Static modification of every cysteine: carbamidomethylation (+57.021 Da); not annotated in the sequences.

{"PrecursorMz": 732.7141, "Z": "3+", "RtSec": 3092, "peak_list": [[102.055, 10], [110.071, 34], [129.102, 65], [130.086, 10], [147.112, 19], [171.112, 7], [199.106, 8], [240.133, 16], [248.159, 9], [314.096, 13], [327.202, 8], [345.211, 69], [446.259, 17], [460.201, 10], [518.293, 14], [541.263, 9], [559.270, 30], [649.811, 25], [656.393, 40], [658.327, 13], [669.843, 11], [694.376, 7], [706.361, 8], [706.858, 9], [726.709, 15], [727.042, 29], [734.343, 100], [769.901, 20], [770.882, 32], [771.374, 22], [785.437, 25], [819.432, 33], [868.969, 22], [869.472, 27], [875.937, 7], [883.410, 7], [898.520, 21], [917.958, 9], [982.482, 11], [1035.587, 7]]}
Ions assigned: 345.211: y3; 129.102: y1-H2O; 656.393: y6; 110.071: imm(H); 819.432: y15^2; 559.270: b5; 727.042: precursor-NH3^3; 869.472: y16^2+i; 649.811: b12^2; 785.437: y7; 868.969: y16^2; 898.520: y8; 769.901: y14^2; 147.112: y1; 446.259: y4; 726.709: precursor-H2O^3; 518.293: y9^2; 314.096: b3-H2O; 669.843: y12^2; 460.201: b4; 102.055: imm(E); 130.086: y1-NH3; 248.159: y2; 541.263: b5-H2O; 917.958: b17-NH3^2; 199.106: internal TP; 327.202: y3-H2O; 1035.587: y9; 171.112: internal TP-CO; 694.376: y19^3; 875.937: b16^2
What it could be:
1. DSEKVVSISSEHLEPITPTK [secure, 99%]
Theoretical neutral mass: 2195.1321 Da | Precursor error: -5.3 ppm | Intensity explained: 74% | Protein match: Transcription elongation factor SPT5 (SUPT5H, O00267) | Measured neutral mass: 2195.120 Da | Order not fixed by the main ion series: S2-K4, S7-I8, S9-E11, P15-I16

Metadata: Biological source: Homo sapiens. Sample conditions: extract: whole proteome; method: triplex SILAC (light/medium/heavy), basic reversed-phase fractionation, Q Exactive; silac mix: light lenalidomide 1 uM, medium lenalidomide 10 uM, heavy DMSO; fraction: 23. Enzyme used for proteolysis: trypsin. Peptide fragmentation: HCD.